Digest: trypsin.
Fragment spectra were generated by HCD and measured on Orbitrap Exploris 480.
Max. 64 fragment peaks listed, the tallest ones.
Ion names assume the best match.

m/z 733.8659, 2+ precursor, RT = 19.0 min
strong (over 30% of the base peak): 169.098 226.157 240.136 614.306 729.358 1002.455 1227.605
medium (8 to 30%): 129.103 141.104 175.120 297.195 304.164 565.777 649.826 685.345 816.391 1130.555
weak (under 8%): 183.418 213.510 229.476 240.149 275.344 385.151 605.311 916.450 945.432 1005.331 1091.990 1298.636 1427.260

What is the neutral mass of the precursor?
Take the m/z, subtract 1.00728, multiply what remains by 2, and you get 1465.717 Da.

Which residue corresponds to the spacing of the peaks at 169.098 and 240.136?
Spacing 71.038 -> alanine (A), residue mass 71.037.

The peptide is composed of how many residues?
Residue count: 15.

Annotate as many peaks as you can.
175.120 [y1+ +R], 304.164 [y2+ +E], 729.358 [y7+], 816.391 [y8+ +S], 945.432 [y9+ +E], 1002.455 [y10+ +G], 1130.555 [y11+ +K], 565.777 [y11++], 1227.605 [y12+ +P], 614.306 [y12++], 1298.636 [y13+ +A], 649.826 [y13++], 685.345 [y14++ +A], 169.098 [b2+ +PA], 240.136 [b3+ +A], 141.104 [a2+], 226.157 [internal PK], 297.195 [internal APK]

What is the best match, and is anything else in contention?
PAAPKGESPGAAEER [0.99]

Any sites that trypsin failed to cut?
1 altogether: after K5.

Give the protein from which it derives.
Ataxin-2-like protein (LOC113495904, A0A7E5VQT9), residues 505 to 519.

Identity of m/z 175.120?
The identity of the m/z 175.120 peak is y1+: the last residue (R), charge 1+.

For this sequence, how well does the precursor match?
The calculated m/z is 733.8653, so the error is +0.8 ppm.